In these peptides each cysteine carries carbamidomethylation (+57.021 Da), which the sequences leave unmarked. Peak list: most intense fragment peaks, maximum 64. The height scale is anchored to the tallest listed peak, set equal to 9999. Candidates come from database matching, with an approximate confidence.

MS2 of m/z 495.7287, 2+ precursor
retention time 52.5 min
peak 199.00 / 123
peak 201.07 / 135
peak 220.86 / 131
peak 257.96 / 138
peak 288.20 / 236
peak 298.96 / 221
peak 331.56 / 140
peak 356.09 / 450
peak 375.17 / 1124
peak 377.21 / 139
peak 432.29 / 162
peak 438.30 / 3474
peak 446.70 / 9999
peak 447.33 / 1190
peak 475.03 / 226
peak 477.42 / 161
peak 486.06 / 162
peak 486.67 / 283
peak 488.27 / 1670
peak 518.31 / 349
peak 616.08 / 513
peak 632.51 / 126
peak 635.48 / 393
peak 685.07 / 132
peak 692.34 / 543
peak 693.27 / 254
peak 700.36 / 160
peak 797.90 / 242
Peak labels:
b_2-H3PO4: 201.07
b_3-H3PO4: 257.96
y_2: 288.20
b_2: 298.96
b_3: 356.09
y_3: 375.17
prec-H3PO4++: 446.70
a_4: 475.03
prec-H2O++: 486.67
y_4: 488.27
b_5-H3PO4: 518.31
b_5: 616.08
y_5: 635.48
y_6: 692.34
y_6 isotope: 693.27
Call: S[Phospho]MGFLSIR (99%)
Mods: phosphorylation on S1; Molecular formula: C40H68N11O14PS; Error: +2.3 ppm; Share of listed intensity explained: 72%; Cleavages seen: 5 of 7; Protein: Tyrosine-protein phosphatase non-receptor type 13 (Ptpn13, Q64512); Organism: Mus musculus; Neutral mass: 989.443 Da

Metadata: Source species: Mus musculus. Sample details: run type: fraction series; material: testis; extract: phosphopeptides, SCX-IMAC enrichment; fraction: 4. Digestion of the proteins employed trypsin. Fragmentation by CID; spectra measured on LTQ Orbitrap. The fragment scans are low resolution (about ±0.5 m/z).